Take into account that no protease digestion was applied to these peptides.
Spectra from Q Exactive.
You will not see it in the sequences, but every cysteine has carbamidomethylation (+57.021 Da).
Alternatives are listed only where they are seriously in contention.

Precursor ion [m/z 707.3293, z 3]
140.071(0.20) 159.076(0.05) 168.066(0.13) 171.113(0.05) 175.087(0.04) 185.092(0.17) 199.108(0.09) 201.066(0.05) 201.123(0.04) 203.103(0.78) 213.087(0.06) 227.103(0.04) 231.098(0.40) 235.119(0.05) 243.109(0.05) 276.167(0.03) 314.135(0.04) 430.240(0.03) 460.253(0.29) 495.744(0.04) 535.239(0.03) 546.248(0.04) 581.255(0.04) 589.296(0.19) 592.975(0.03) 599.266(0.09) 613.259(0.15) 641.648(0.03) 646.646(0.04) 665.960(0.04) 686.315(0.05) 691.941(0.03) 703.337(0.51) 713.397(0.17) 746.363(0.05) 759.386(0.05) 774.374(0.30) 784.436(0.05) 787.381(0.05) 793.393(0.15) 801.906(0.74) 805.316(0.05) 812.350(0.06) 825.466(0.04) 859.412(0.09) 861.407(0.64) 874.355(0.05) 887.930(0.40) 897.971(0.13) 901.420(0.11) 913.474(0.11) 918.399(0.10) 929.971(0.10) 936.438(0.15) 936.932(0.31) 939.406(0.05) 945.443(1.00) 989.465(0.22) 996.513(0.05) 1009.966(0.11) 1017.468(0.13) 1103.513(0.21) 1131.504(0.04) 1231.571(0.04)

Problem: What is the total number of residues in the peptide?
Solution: The peptide is 20 residues long.

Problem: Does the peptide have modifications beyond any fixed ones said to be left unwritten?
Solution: No modification to report.

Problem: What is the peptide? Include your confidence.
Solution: TEDGDMRLVNGASANEGRVE
Reliability: 99%

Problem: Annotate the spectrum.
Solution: AS internal = 159.08; a2 = 203.10; b2-H2O = 213.09; b2 = 231.10; NGA internal = 243.11; y4 = 460.25; y5 = 589.30; y6-NH3 = 686.32; y6 = 703.34; y7 = 774.37; y15-NH3++ = 793.39; y15++ = 801.91; b7 = 805.32; y16++ = 859.41; y8 = 861.41; y17++ = 887.93; b8 = 918.40; y18-H2O++ = 936.44; y18-NH3++ = 936.93; y18++ = 945.44; y10 = 989.47; y19++ = 1009.97; b9 = 1017.47; y11 = 1103.51; b10 = 1131.50